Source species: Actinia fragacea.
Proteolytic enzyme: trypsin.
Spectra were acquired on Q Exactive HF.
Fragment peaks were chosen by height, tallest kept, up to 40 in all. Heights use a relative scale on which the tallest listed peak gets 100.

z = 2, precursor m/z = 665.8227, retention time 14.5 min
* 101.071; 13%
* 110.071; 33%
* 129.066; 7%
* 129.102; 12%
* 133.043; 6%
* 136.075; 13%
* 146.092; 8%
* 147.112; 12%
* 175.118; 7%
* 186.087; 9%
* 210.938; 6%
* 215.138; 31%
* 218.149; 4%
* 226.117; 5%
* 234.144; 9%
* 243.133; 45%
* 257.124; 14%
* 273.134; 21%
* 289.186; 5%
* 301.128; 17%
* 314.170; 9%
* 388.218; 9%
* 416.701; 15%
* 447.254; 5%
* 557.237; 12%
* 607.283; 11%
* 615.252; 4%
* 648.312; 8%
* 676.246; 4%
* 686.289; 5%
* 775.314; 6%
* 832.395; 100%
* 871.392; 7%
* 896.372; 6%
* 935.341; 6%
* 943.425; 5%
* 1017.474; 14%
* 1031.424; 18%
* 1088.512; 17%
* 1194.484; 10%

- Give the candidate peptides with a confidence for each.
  {"LEAGQPQC[Carbamidomethyl]SAAAK": "99%"}

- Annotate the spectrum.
  immonium Q: 101.07
internal AG: 129.07
y1-H2O: 129.10
immonium C(cam): 133.04
y1: 147.11
internal GQ: 186.09
a2: 215.14
y2: 218.15
internal QP: 226.12
b2: 243.13
internal AGQ: 257.12
y3: 289.19
b3: 314.17
y8^2: 416.70
y5: 447.25
y6: 607.28
internal PQC[Carbamidomethyl]SAA: 615.25
y8: 832.40
y9-NH3: 943.43
y10: 1017.47
y11: 1088.51

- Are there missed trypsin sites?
  Missed cleavages: none.

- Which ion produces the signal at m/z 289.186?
  m/z 289.186: y3, the last 3 residues (AAK), charge 1+.

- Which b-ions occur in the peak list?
  b2 and b3.